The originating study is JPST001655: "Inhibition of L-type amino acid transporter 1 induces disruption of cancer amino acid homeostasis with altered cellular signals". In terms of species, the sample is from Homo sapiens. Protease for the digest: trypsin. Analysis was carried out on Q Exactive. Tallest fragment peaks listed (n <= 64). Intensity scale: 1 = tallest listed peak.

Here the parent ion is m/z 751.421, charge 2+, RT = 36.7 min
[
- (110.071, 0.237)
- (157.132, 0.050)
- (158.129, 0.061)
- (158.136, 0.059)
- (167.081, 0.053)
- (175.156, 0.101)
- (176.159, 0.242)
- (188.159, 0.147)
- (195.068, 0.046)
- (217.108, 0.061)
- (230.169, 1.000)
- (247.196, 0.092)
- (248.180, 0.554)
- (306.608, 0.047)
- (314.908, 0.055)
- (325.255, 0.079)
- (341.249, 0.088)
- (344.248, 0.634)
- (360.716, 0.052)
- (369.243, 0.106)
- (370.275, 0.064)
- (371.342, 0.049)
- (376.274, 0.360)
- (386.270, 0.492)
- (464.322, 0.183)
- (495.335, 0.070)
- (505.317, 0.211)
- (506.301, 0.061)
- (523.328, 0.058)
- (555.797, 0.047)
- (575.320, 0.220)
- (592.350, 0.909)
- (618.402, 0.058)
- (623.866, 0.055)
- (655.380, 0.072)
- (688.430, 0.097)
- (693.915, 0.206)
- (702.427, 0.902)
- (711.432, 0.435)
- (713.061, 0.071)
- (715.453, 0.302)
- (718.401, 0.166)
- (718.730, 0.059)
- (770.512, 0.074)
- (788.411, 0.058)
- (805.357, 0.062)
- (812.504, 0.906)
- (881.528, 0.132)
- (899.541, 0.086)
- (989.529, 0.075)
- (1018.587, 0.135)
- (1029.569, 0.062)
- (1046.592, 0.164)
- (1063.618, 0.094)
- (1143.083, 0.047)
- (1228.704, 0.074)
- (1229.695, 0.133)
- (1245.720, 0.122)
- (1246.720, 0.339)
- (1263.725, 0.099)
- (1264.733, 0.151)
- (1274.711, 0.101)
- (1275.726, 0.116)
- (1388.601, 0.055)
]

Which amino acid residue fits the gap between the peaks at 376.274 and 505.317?
Subtraction gives 129.043, which matches the residue mass of glutamate (E) (129.043).

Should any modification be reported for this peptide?
Yes, specifically a TMT 6/10/11-plex tag on the N-terminus, phosphorylation on S3 and a TMT 6/10/11-plex tag on K8.

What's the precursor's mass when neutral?
Computed: 1500.827 Da. Method: (m/z − 1.00728) × 2.

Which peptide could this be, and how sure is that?
(+229.16)-RHS(+79.97)PPIEK(+229.16) [secure]

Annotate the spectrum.
110.07,H immonium
230.17,cleaved tag
376.27,y1
386.27,b1
495.34,a2
505.32,y2
506.30,b2-NH3
523.33,b2
592.35,b3-H3PO4
618.40,y3
702.43,prec-H3PO4 2+
715.45,y4
812.50,y5
881.53,y6-H3PO4
899.54,b6-H3PO4
1018.59,y7-H3PO4

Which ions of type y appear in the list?
y1, y2, y3, y4 and y5.

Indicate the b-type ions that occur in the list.
b1 and b2.

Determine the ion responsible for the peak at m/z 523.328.
The m/z 523.328 peak is b2, meaning the first 2 residues (RH), charge 1+.

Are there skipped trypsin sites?
missed=1; after R1.